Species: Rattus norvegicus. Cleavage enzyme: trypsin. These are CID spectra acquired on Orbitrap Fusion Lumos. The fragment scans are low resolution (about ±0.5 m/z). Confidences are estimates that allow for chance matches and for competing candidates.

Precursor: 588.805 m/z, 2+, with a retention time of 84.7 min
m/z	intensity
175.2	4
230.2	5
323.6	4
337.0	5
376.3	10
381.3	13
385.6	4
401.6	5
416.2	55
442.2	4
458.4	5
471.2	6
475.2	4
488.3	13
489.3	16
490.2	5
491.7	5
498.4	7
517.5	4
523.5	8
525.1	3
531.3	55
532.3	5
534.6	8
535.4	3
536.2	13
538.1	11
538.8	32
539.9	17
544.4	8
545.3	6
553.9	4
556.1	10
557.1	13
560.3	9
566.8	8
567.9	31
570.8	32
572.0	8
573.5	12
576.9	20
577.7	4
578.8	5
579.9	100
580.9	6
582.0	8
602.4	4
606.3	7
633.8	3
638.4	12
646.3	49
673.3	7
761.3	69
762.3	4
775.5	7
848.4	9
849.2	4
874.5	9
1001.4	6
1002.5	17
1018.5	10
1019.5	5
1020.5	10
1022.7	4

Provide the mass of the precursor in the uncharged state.
Neutral mass: 1175.595 Da; formula: (m/z − 1.00728) × 2.

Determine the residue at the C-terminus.
Arginine, symbol R.

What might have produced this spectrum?
[TMT6plex]-VSDDDIQR (confidence 98%)

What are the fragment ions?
{"175.2": "y1 +R", "646.3": "y5", "323.6": "y5++", "761.3": "y6 +D", "381.3": "y6++", "848.4": "y7 +S", "874.5": "b6", "1002.5": "b7 +Q", "416.2": "y3 or b2", "531.3": "y4 or b3", "579.9": "prec-H2O++", "762.3": "y6 13C"}

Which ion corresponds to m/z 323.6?
Assignment for m/z 323.6: y5++, i.e. the last 5 residues (DDIQR), charge 2+.